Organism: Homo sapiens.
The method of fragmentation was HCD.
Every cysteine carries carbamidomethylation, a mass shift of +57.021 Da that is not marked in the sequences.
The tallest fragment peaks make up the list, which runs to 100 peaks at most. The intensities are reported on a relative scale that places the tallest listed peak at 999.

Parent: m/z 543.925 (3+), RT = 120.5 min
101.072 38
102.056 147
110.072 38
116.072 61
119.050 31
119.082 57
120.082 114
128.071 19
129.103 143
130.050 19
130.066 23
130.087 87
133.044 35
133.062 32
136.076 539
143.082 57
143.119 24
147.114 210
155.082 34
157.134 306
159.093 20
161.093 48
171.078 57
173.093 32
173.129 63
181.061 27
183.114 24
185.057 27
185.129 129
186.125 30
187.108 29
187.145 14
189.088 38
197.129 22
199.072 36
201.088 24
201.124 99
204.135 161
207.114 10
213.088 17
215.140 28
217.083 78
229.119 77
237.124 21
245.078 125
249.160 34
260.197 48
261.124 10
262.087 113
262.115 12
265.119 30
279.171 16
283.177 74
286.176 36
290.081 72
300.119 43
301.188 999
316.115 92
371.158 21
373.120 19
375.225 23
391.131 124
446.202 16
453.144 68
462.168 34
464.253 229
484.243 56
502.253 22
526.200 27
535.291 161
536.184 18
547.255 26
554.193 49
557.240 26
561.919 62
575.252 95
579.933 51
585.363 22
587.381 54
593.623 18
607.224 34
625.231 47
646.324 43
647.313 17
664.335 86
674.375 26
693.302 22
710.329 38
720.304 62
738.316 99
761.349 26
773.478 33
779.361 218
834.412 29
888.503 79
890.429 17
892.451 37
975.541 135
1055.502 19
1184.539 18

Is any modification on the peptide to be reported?
Negative.

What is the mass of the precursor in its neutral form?
The value is 1628.753 Da, the product of (m/z − 1.00728) and 3.

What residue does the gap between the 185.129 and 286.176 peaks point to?
For a gap of 101.047, the match is threonine (T), with residue mass 101.048.

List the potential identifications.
{"AITCEYLDEAYPGK": 0.99}

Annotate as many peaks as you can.
147.114  y1
204.135  y2
301.188  y3
464.253  y4
535.291  y5
664.335  y6
779.361  y7
892.451  y8
1055.502  y9
185.129  b2
286.176  b3
575.252  b5
738.316  b6
129.103  y1-H2O
130.087  y1-NH3
186.125  y2-H2O
187.108  y2-NH3
283.177  y3-H2O
646.324  y6-H2O
647.313  y6-NH3
761.349  y7-H2O
557.240  b5-H2O
720.304  b6-H2O
157.134  a2
547.255  a5
155.082  int PG
173.093  int EA-CO
187.145  int IT-CO
197.129  int IT-H2O
201.088  int EA
201.124  int LD-CO
215.140  int IT
217.083  int DE-CO
229.119  int LD
245.078  int DE
261.124  int YP
262.087  int TC
290.081  int CE
316.115  int DEA
373.120  int TCE-H2O
391.131  int TCE
453.144  int CEY
554.193  int TCEY
102.056  immonium E
133.044  immonium C(cam)
136.076  immonium Y

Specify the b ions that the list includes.
b2, b3, b5 and b6.

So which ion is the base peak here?
For m/z 301.188, the assignment is y3: the last 3 residues (PGK), charge 1+.

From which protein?
Glutathione S-transferase omega-1 (GSTO1, P78417), residues 87 to 100.